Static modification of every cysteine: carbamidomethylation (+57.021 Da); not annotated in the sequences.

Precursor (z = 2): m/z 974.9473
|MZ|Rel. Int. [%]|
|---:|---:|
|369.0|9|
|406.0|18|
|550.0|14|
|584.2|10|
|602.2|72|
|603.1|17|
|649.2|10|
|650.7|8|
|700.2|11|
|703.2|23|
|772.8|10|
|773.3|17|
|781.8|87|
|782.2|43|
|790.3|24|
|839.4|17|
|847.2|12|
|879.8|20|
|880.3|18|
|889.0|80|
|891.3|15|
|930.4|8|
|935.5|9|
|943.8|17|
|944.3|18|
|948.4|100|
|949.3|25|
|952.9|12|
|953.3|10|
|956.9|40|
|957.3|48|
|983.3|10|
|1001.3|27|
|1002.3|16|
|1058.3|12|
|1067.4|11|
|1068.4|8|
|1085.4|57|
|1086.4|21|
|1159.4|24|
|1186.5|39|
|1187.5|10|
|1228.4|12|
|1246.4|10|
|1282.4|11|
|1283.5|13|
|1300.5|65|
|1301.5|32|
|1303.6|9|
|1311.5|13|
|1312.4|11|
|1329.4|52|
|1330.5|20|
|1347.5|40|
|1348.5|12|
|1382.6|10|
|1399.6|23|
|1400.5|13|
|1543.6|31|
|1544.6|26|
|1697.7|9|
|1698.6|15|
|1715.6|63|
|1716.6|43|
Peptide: GDVDYVNTHGTSTPVGDSK
Posterior probability: 0.99
Modifications: none
Share of listed intensity explained: 81%
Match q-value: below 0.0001
Observed mass: 1947.880 Da
Order not shown by the fragments: G1-D2, P14-V15, G16-D17, S18-K19
Fragment assignments:
* 406.0 = y4
* 602.2 = y6
* 703.2 = y7
* 790.3 = y8
* 891.3 = y9
* 948.4 = y10
* 1085.4 = y11
* 1186.5 = y12
* 1300.5 = y13
* 650.7 = y13++
* 1399.6 = y14
* 700.2 = y14++
* 781.8 = y15++
* 839.4 = y16++
* 889.0 = y17++
* 550.0 = b5
* 649.2 = b6
* 1001.3 = b9
* 1058.3 = b10
* 1159.4 = b11
* 1246.4 = b12
* 1347.5 = b13
* 1543.6 = b15
* 1715.6 = b17
* 584.2 = y6-H2O
* 773.3 = y8-NH3
* 930.4 = y10-H2O
* 1067.4 = y11-H2O
* 1283.5 = y13-NH3
* 1382.6 = y14-NH3
* 369.0 = b4-H2O
* 847.2 = b8-NH3
* 983.3 = b9-H2O
* 1228.4 = b12-H2O
* 1329.4 = b13-H2O
* 1697.7 = b17-H2O
* 1698.6 = b17-NH3
* 772.8 = y15-H2O++ or b15++
* 603.1 = y6 isotope
* 949.3 = y10 isotope
* 1002.3 = b9 isotope
* 1086.4 = y11 isotope
* 1187.5 = y12 isotope
* 1301.5 = y13 isotope
* 1348.5 = b13 isotope
* 1400.5 = y14 isotope
* 1544.6 = b15 isotope
* 1716.6 = b17 isotope

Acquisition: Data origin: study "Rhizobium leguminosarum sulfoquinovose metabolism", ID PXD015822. The sample comes from Rhizobium cf. leguminosarum. The enzyme used for digestion was trypsin. For these measurements the instrument was LTQ Orbitrap Elite and fragmentation was done by CID. Fragment tolerance: 0.5 m/z.